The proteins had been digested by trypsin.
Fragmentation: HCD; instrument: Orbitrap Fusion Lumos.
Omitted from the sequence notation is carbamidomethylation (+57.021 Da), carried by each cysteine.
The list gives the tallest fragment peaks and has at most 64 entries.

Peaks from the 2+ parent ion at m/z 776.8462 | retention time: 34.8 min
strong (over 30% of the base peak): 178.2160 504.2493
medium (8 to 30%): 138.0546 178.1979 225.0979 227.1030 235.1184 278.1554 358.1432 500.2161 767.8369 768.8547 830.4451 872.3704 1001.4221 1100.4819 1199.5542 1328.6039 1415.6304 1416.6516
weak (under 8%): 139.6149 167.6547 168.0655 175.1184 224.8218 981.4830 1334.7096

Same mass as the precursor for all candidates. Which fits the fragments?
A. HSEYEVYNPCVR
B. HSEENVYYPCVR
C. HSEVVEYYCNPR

C fits best.

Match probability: 0.99
Interpreted peaks:
* 1415.63 = y11
* 1100.48 = y8
* 1001.42 = y7
* 872.37 = y6
* 767.84 = parent-H2O++
* 1328.60 = y10
* 225.10 = b2
* 1199.55 = y9
* 175.12 = y1